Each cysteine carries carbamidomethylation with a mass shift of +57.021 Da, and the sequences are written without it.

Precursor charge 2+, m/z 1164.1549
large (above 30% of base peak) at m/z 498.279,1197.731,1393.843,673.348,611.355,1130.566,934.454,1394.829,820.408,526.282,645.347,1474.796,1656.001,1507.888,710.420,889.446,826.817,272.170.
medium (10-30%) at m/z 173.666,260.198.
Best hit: FAGLHFFNPVPVMK[+42.0106]LVEVIK
Conf.: 90%
Modified residues: acetylation on K14 | Precursor error: +1.8 ppm | Protein's organism: Homo sapiens | Precursor neutral mass: 2326.295 Da | Order not fixed by the main ion series: F1-H5, P9-V10, P11-V18, I19-K20
Fragment matches:
y2: 260.198
y10: 1197.731
y12: 1393.843
y13: 1507.888
b5: 526.282
b6: 673.348
b7: 820.408
b8: 934.454
b10: 1130.566
a5: 498.279
a6: 645.347
int. PVMK[+42.0106]L: 611.355

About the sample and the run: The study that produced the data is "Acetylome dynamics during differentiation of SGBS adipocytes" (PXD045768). Origin (species): Homo sapiens. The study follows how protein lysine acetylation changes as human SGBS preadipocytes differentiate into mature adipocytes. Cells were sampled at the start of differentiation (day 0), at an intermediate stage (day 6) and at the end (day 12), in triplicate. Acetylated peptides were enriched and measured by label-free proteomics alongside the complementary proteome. Experimental condition: strain: SGBS; material: differentiating adipocytes (cells); treatment: adipogenic differentiation; extract: acetyl-lysine immunoaffinity enriched peptides. The proteins were cleaved with trypsin. These spectra were measured on Q Exactive HF.